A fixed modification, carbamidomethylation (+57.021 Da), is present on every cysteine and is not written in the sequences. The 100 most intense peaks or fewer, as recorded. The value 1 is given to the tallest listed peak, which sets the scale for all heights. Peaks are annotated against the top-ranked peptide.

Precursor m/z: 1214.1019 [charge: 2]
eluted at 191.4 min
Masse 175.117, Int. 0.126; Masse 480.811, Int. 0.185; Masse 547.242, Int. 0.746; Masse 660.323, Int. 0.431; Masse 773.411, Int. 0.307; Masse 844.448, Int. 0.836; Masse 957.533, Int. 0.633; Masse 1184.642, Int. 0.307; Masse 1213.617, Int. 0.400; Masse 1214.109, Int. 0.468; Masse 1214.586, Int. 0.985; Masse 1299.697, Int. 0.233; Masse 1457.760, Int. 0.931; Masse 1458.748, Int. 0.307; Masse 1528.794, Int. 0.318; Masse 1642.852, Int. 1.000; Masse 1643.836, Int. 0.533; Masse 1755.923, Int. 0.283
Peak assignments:
- 1642.852: y15
- 1457.760: y13
- 844.448: y7
- 547.242: y4
- 957.533: y8
- 660.323: y5
- 1528.794: y14
- 773.411: y6
- 1184.642: y10
- 1755.923: y16
- 1299.697: y11
- 175.117: y1
Rank 1: AIDEDQLNASADQVIALIDEQR (50%) or AIDEDQLNASADQVIALLDEQR (50%)
I/L variants: identical fragment masses.

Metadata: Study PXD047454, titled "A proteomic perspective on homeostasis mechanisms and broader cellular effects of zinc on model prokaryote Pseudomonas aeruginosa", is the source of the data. Source organism: Pseudomonas aeruginosa PAO1. Experimental condition: material: cells; medium: M9 minimal medium; time: 16 h (mid-log phase). Peptides were generated by digestion with trypsin. The measurements were made on Q Exactive.